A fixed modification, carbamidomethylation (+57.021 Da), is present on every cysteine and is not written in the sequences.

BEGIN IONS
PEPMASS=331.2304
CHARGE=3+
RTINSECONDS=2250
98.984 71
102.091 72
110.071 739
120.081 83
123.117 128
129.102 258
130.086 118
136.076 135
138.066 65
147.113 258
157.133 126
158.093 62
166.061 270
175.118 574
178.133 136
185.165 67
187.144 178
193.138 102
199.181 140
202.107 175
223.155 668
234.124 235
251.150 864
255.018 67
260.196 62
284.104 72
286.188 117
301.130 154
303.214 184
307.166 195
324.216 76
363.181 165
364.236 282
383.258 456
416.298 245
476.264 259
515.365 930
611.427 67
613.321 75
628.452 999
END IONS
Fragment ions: {"175.118": "y1", "303.214": "y2", "416.298": "y3", "515.365": "y4", "628.452": "y5", "383.258": "y6^2", "364.236": "b3", "158.093": "y1-17", "286.188": "y2-17", "611.427": "y5-17", "199.181": "a2", "223.155": "internal LH-28", "251.150": "internal LH", "110.071": "imm. H"}
Interpretation: ILHIVIKR (0.99)
Molecular formula: C47H86N14O9 | Mass error: -0.9 ppm | Matched intensity: 64% | Cleavages seen: 6 of 7 | From protein: DnaJ homolog subfamily B member 5 (Dnajb5, O89114) | Organism: Mus musculus | Observed mass: 990.669 Da

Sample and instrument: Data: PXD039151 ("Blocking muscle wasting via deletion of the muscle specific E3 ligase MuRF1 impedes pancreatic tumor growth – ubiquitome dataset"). The sample material stems from Mus musculus. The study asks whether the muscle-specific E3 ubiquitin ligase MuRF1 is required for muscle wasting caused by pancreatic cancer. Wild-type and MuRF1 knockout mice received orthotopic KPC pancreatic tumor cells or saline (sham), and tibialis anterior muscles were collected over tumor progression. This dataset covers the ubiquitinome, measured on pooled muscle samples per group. The sample: material: tibialis anterior muscle (pooled); extract: diGly (K-ε-GG) ubiquitin remnant peptide enrichment. Digestion: trypsin. Acquired on Orbitrap Fusion Lumos with HCD.